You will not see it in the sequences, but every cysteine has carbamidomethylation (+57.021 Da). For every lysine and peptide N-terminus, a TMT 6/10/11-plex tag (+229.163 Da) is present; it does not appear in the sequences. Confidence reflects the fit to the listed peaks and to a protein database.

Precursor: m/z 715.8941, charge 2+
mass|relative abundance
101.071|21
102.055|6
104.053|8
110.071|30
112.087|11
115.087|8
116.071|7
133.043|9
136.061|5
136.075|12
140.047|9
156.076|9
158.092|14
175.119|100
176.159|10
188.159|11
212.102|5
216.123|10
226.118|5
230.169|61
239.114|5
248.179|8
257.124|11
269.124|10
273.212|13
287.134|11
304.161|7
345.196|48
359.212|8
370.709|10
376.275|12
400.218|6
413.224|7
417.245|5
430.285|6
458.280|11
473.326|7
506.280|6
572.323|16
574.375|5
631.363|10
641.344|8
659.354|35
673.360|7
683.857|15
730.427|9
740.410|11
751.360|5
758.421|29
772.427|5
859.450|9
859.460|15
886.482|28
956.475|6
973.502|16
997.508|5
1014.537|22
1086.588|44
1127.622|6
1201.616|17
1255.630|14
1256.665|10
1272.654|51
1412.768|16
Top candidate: DLNSVQQLQ(deam)R - 0.99
Precursor error: +0.6 ppm
Bonds covered: 9 of 9
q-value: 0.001
Taxon: Nematostella vectensis
Observed mass: 1429.774 Da
Peak identities: 175.12 = y1; 230.17 = tag ion; 345.20 = b1; 1086.59 = y9; 659.35 = b4; 758.42 = b5; 886.48 = b6; 1014.54 = b7; 101.07 = imm Q; 572.32 = b3; 973.50 = y8; 859.46 = y7; 158.09 = y1-NH3; 458.28 = b2; 112.09 = imm R-NH3; 287.13 = y2-NH3; 740.41 = b5-H2O; 257.12 = int QQ; 1256.67 = b9; 631.36 = a4; 730.43 = a5; 641.34 = b4-H2O; 673.36 = y5; 304.16 = y2; 430.29 = a2; 956.48 = y8-NH3; 400.22 = y3-NH3; 1127.62 = b8; 417.25 = y3; 772.43 = y6; 997.51 = b7-NH3

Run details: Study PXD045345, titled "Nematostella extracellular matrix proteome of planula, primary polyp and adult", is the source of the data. The sample analysed here came from Nematostella vectensis. Experimental condition: material: decellularized mesoglea (extracellular matrix). Protease used: trypsin. The mass spectrometer was Q Exactive.